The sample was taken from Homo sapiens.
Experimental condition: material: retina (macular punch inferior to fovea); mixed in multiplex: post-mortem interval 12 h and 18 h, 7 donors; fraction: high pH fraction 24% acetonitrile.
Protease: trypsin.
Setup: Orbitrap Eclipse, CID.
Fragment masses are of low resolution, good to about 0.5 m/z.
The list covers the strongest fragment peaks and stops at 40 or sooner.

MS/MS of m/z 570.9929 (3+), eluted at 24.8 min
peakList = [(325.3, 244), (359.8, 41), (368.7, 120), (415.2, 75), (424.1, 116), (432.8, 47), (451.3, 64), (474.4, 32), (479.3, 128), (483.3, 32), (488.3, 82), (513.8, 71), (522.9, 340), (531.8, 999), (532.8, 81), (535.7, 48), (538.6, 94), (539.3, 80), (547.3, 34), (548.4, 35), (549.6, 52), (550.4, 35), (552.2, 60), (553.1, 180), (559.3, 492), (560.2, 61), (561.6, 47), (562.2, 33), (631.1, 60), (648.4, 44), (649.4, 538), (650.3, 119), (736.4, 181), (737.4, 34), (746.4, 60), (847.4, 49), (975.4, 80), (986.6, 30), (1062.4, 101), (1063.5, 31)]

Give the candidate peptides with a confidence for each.
[TMTpro]-AQGGQTQSPTK[TMTpro]
Chance of being right: 99%
Other possibilities: none close

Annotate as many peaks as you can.
325.3,y3++
368.7,y4++
415.2,b6-H2O++
432.8,y5++
451.3,y1
474.4,y6-H2O++
479.3,b7-H2O++
483.3,y6++
488.3,b7++
522.9,b8-H2O++
531.8,b8++
547.3,y7++
552.2,y2
649.4,y3
650.3,y3 M+1
736.4,y4
737.4,y4 M+1
746.4,b5
847.4,b6
975.4,b7
1062.4,b8
1063.5,b8 M+1

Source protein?
Adenylyl cyclase-associated protein 2 (CAP2, P40123), residues 294 to 304.

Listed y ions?
y1, y2, y3, y4, y5, y6 and y7.

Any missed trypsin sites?
Count: 0.

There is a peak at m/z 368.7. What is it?
m/z 368.7 is labelled y4++, which refers to the last 4 residues (SPTK), charge 2+.